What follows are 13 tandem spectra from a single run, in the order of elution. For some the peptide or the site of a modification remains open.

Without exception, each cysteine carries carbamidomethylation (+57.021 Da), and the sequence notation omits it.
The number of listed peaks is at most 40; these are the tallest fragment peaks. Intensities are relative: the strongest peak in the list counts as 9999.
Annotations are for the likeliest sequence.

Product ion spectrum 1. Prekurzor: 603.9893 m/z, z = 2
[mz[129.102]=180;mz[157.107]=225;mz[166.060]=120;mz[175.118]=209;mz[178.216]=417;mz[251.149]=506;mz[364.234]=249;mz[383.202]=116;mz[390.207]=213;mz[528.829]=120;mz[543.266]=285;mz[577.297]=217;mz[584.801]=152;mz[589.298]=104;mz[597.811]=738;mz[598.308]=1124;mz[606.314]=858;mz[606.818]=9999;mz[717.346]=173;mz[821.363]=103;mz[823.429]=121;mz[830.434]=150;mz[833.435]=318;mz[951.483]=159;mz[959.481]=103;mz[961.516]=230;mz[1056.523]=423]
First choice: unassigned

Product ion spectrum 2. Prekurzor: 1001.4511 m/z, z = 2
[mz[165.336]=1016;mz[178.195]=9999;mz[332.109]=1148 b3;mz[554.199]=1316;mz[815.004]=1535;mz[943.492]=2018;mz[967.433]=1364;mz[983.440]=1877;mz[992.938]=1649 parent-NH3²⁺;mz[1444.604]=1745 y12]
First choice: ESDILSDEDDDHRQTVK
Est. probability: 60%
Runners-up: none found

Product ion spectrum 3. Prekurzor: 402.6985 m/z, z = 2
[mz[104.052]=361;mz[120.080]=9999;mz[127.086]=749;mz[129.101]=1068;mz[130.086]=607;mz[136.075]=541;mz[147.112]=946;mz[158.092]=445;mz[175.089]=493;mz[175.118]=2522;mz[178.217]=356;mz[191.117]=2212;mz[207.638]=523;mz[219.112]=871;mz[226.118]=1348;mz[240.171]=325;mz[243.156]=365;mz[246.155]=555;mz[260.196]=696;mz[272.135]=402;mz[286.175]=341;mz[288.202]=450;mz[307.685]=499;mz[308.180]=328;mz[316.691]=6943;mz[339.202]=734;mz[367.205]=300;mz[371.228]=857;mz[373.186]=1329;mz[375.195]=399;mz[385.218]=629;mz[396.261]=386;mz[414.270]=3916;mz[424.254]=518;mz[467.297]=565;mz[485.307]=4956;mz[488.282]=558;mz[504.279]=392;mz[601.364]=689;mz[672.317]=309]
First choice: not identified

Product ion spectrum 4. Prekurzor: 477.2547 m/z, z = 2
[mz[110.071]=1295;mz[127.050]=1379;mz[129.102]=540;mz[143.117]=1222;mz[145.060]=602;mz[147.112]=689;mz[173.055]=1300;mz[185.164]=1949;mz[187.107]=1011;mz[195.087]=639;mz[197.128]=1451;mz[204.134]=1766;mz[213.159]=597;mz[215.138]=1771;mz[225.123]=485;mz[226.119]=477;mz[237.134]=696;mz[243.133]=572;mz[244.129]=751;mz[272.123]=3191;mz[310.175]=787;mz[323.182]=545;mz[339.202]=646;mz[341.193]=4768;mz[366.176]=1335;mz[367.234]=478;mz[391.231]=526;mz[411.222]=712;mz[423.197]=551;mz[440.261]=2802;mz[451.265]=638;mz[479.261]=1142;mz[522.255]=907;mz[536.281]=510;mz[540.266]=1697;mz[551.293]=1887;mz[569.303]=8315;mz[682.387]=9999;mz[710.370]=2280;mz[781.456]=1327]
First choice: unidentified

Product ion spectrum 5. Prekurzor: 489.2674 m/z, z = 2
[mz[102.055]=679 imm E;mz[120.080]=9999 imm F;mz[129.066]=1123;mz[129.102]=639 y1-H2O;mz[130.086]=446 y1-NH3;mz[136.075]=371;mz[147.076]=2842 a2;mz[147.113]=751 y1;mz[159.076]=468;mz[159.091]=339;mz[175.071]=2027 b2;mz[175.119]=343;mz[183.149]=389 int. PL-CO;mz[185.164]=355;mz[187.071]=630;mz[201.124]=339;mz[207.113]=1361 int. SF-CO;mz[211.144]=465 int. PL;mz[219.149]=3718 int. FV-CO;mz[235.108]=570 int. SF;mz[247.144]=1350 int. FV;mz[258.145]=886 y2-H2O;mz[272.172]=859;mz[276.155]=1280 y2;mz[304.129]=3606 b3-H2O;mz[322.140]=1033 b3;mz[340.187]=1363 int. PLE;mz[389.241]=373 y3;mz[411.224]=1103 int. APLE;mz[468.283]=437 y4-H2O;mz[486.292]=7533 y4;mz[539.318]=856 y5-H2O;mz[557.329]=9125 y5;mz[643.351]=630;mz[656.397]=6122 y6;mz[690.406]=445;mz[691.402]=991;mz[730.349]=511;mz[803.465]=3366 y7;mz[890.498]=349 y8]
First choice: SSFVAPLEK
Est. probability: 99%
Runners-up: none found
Mods: none | Theoretical neutral mass: 976.5229 Da | From protein: Pigment epithelium-derived factor (SERPINF1, P36955) | Location: 152-160 | Protein's organism: Homo sapiens | Stretches of unproven order: none

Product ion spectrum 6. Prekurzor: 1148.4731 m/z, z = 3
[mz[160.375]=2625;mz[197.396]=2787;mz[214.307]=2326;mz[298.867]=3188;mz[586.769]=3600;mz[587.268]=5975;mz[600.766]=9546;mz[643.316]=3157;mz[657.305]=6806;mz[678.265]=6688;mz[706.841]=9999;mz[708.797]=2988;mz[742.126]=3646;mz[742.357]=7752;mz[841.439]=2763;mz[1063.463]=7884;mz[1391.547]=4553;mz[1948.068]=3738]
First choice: unidentified

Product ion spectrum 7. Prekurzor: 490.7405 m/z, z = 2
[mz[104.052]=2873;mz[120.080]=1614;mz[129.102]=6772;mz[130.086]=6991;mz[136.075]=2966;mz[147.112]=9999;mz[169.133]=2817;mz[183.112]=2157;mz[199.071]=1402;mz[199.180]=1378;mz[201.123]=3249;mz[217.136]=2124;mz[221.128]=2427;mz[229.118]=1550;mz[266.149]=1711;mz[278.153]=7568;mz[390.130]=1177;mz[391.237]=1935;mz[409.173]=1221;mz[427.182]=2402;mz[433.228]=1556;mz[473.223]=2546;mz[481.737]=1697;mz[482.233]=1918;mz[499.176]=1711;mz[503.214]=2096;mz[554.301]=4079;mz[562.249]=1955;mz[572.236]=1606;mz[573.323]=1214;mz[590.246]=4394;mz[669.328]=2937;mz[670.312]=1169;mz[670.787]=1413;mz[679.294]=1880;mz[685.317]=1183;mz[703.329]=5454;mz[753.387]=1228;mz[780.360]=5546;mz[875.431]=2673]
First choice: none found

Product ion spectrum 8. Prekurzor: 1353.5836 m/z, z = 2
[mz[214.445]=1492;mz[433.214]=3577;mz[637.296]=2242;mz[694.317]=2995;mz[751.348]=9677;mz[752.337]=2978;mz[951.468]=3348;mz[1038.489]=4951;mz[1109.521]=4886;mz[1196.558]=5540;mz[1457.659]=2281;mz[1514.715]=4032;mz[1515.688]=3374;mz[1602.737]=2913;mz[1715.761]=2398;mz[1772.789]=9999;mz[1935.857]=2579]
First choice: none found
Several fragments fit a peptide of similar m/z: GGGGSFGYSYGGGSGGGFSASSLGGGFGGGSR/2 at m/z 1353.08, with y5 433.214, y9 751.348, y11 951.468, y12 1038.489, y14 1196.558, y22 1772.789, y23 1935.857

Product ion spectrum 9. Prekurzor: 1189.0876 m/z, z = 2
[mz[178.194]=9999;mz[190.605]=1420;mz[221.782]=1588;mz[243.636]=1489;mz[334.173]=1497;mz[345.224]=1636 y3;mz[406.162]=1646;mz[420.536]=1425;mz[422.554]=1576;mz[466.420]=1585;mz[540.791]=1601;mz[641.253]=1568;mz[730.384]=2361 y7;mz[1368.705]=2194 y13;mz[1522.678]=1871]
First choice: HLGSQGGGDLSPLELADVNGDGLR
Est. probability: 60%
Runners-up: none found

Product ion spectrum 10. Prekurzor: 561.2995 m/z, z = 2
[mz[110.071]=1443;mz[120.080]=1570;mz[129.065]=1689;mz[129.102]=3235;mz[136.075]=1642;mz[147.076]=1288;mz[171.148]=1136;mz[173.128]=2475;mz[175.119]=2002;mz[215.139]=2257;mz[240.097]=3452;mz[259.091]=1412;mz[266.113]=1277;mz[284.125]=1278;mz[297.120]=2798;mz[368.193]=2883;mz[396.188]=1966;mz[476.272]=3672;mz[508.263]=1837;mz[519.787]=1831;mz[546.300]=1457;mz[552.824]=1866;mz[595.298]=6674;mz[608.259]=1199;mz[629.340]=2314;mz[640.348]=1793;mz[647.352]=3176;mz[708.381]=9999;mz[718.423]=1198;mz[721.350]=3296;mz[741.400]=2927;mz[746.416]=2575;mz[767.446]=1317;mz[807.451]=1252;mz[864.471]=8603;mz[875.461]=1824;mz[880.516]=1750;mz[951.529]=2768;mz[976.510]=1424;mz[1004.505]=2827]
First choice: unknown
Several fragments fit a peptide of similar m/z: EQGVLSFWR/2 at m/z 561.29, with y1 175.119, y3 508.263, y4 595.298, y5 708.381, y6 807.451, y7 864.471

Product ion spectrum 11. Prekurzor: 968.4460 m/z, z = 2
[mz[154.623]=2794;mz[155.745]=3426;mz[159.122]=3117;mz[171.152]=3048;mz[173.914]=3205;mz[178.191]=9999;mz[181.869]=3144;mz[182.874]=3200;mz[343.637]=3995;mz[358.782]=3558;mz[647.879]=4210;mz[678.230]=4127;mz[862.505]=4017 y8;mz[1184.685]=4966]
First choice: GDEASEEGQNGSSPKSKTK
Est. probability: 50%
Runners-up: none found

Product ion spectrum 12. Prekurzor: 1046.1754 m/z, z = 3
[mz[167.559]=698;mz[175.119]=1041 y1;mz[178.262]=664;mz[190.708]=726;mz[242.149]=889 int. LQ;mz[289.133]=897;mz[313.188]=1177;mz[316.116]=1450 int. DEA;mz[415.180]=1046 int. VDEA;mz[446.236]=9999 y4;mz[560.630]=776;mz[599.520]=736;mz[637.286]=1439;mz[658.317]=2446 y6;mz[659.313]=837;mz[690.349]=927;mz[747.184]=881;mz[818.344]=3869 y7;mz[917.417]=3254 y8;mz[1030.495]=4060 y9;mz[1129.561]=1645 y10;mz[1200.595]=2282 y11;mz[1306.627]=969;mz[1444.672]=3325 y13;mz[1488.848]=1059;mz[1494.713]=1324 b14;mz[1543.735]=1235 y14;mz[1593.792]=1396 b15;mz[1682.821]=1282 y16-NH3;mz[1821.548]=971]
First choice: VSTPWLQHLSGACGVVDEAVLVCPDPSSR
Est. probability: 90%
Runners-up: none found
Mods: only the fixed ones | Theoretical neutral mass: 3135.5118 Da | From protein: ER membrane protein complex subunit 1 (EMC1, Q8N766) | Location: 215-243 | Protein's organism: Homo sapiens | Stretches of unproven order: V1-G14, D17-E18, P24-D25, P26-S28

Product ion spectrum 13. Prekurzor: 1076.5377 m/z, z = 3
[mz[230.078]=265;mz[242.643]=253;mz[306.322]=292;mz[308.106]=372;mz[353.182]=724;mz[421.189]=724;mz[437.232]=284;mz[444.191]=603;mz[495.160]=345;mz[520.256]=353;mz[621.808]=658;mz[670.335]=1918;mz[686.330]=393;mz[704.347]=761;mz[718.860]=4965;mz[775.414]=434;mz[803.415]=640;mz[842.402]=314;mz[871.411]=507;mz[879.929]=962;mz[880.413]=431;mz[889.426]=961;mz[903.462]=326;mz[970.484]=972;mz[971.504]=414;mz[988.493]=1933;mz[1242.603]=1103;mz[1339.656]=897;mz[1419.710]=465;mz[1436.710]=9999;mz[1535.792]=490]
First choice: unassigned
Several fragments fit a peptide of similar m/z: VLSSSGSEAAVPSVCFLVPPPNQEAQEAVTR/3 at m/z 1076.20, with b10 889.426, b11 988.493, y11 1242.603, y12 1339.656, y13 1436.710

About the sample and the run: The sample was taken from Homo sapiens. The proteins had been digested by trypsin. The mass spectrometer was Orbitrap Fusion Lumos.